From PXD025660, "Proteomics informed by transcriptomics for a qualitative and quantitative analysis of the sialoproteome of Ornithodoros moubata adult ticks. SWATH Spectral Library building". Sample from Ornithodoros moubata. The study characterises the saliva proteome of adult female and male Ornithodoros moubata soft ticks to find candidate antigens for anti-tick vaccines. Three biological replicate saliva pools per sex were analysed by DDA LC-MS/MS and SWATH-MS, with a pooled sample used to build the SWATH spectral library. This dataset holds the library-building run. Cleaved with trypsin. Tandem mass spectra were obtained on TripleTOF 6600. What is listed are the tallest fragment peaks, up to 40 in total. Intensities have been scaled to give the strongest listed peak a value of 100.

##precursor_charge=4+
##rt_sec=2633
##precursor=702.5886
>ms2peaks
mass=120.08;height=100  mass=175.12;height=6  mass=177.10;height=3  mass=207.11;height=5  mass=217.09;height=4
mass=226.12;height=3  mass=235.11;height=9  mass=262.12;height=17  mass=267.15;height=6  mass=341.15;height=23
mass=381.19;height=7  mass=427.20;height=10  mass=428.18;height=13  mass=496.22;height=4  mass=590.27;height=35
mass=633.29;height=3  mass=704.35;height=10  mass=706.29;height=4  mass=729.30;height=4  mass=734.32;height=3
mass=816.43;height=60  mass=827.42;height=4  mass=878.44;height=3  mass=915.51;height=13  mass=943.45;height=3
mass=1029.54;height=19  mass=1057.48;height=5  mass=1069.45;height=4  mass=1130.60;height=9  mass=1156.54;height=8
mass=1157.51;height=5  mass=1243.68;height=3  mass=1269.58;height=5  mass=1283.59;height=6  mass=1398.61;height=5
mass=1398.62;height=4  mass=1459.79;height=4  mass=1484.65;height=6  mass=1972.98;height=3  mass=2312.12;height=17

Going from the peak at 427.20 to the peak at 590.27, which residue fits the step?
The residue mass of tyrosine (Y) is 163.06, which matches the gap of 163.07.

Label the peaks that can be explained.
m/z 175.12: y1
m/z 427.20: y3
m/z 590.27: y4
m/z 235.11: y5 3+
m/z 816.43: y6
m/z 915.51: y7
m/z 1029.54: y8
m/z 1130.60: y9
m/z 1243.68: y10
m/z 1459.79: y12
m/z 2312.12: y19
m/z 1156.54: y19 2+
m/z 262.12: b3
m/z 496.22: b5
m/z 878.44: b23 3+
m/z 226.12: internal PQ
m/z 341.15: internal PQD
m/z 428.18: internal SPQD
m/z 706.29: internal PQDPHM
m/z 729.30: internal PHMFTD
m/z 120.08: immonium F

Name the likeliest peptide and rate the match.
#1 GGFFSPQDPHMFTDLTNVLLYHDR - 0.99

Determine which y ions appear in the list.
y1, y3, y4, y5, y6, y7, y8, y9, y10, y12 and y19.

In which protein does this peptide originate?
Alpha-1,4 glucan phosphorylase (A0A1Z5L6T1), residues 449 to 472.